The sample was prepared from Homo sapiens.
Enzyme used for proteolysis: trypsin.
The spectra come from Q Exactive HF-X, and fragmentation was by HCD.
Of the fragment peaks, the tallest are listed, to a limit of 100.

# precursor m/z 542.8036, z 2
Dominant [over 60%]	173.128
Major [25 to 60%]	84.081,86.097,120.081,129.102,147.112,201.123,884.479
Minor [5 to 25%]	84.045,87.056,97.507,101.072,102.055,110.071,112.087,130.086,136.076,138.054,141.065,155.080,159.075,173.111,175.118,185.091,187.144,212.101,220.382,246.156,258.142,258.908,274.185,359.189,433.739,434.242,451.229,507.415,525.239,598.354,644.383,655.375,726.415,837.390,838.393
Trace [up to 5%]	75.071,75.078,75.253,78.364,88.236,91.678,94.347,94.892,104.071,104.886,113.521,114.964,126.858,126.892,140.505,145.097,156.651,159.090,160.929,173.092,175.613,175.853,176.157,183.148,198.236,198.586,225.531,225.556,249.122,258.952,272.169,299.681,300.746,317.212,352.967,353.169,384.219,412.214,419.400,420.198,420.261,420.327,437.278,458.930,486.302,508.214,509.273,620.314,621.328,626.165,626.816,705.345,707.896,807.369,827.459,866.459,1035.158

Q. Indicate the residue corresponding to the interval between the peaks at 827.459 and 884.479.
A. The gap is 57.020, which matches glycine (G), residue mass 57.021.

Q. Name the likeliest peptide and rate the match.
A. SLGTAGPPSAVK - 99%

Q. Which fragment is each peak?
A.
173.13 → a2
129.10 → y1-H2O
86.10 → immonium L/I
201.12 → b2
84.08 → immonium K-NH3
147.11 → y1
884.48 → y10
655.38 → y7
726.42 → y8
598.35 → y6
130.09 → y1-NH3
258.14 → b3
359.19 → b4
433.74 → y10-H2O 2+
412.21 → b5-H2O
827.46 → y9
299.68 → y6 2+

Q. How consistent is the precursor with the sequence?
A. Since the calculated m/z is 542.8035, the error works out to +0.2 ppm.

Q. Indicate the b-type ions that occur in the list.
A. b2, b3 and b4.